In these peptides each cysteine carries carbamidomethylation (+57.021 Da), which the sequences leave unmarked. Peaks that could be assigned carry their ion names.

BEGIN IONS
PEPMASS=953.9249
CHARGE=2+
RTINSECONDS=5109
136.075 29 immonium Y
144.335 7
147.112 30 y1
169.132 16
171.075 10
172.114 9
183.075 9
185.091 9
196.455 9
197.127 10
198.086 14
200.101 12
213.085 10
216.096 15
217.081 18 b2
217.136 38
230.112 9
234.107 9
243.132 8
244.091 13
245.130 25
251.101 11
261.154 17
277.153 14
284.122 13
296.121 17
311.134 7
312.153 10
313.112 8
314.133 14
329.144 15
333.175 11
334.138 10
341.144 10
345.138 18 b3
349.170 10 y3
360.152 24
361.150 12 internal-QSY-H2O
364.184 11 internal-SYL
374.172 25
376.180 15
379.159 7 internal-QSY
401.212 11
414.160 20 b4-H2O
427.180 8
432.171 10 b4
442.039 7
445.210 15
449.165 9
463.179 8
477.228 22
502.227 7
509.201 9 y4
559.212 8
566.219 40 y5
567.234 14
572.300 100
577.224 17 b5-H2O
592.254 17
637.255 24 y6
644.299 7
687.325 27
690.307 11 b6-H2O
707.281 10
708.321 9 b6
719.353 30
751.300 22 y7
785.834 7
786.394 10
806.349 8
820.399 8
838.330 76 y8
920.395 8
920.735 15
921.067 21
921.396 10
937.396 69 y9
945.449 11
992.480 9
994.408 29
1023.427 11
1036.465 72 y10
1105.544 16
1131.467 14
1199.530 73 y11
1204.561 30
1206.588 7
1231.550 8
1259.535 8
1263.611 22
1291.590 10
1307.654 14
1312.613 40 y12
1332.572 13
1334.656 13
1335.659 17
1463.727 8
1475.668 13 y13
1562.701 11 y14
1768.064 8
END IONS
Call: TDQSYLYVVSNAGCSDK, 99%
Modified residues: only the fixed ones | Theoretical neutral mass: 1905.8415 Da | Error: -3.3 ppm | Cleavages seen: 14 of 16 | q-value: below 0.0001 | Taxon: Sparus aurata | Precursor neutral mass: 1905.835 Da
Apparently also in the isolation window: VPFDAATLHESSAMAAQHGMVDDGSGEK (3+, m/z 953.43): 197.13 -> b2 | 333.18 -> y3 | 477.23 -> y5 | 592.25 -> y6 | 707.28 -> y7 | 806.35 -> y8 | 994.41 -> y10 | 1131.47 -> y11

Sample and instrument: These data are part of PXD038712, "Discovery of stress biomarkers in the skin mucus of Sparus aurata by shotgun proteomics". The sample was sourced from Sparus aurata. Sample conditions: material: skin mucus; treatment: hypoxia. Proteins were cut into peptides with trypsin. The instrument was Q Exactive.